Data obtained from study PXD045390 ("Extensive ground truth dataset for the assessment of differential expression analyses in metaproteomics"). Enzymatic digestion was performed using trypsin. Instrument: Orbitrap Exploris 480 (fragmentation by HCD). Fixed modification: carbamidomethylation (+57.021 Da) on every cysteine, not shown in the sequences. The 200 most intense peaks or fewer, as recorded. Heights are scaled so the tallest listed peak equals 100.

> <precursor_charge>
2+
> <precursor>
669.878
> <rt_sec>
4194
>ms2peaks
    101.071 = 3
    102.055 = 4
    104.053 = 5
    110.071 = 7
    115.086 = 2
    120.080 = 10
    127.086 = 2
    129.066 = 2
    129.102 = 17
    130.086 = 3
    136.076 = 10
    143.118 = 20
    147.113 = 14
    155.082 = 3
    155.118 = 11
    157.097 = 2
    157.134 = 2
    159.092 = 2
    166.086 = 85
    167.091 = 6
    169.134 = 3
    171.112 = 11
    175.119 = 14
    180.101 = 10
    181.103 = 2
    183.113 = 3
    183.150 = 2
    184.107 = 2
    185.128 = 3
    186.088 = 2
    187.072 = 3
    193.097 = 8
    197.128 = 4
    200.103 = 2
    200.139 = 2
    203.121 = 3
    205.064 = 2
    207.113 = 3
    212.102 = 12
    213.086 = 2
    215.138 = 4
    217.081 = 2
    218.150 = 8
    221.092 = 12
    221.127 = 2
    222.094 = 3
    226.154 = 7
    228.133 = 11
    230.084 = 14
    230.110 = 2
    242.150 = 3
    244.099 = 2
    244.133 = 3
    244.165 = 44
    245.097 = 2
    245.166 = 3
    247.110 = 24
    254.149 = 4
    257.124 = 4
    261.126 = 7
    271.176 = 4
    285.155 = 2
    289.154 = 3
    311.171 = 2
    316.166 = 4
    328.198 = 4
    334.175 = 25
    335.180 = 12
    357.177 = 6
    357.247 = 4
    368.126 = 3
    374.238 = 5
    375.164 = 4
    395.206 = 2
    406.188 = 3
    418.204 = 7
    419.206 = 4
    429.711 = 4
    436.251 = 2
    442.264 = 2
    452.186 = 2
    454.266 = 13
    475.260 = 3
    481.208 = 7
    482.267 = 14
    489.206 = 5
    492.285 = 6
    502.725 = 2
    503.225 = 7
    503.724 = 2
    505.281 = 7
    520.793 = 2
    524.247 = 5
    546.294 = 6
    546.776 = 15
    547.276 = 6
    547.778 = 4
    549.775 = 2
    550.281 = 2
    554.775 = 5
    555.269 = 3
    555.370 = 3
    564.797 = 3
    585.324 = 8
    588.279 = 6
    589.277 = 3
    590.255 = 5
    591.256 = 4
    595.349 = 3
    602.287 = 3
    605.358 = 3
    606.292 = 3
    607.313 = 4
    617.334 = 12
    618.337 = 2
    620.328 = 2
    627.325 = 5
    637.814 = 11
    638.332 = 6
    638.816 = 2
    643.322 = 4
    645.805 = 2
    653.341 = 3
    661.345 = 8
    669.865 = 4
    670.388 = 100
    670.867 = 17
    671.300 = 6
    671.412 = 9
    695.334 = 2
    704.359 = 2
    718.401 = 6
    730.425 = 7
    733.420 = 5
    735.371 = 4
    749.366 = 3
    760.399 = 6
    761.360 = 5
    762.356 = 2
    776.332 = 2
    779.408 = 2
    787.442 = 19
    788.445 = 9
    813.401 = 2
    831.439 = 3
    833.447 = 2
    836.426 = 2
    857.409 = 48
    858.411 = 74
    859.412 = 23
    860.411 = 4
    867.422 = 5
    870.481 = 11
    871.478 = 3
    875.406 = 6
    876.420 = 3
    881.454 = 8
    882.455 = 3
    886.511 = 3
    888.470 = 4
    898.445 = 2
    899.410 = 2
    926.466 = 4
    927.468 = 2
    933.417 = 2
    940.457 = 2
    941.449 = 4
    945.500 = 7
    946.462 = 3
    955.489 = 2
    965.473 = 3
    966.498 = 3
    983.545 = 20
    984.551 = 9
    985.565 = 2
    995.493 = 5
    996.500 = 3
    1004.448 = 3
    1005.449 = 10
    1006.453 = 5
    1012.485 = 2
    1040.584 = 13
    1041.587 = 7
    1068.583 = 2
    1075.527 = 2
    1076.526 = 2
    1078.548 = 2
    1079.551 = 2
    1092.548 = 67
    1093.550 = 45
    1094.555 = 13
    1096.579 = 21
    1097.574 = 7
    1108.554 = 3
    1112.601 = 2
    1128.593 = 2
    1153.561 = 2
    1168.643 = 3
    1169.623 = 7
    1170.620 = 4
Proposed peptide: VAGAGPVGLAAAASAR
Confidence: high
Elemental formula: C57H99N19O18 | Theoretical neutral mass: 1337.7415 Da | Backbone bonds with an ion: 11 of 15 | Cleavage: one end was not made by the enzyme | Residues the ladder does not order: V1-A2, A12-A15
Labelled peaks:
ion	m/z
a2	143.12
y9	787.44
y1	175.12
y12	1040.58
y7	617.33
b3	228.13
b2	171.11
y9 isotope	788.45
y12 isotope	1041.59
y8	730.43
y6	546.29
y11++	492.29
y14	1168.64
y10	886.51
y5	475.26
y12++	520.79
y7 isotope	618.34
a3	200.14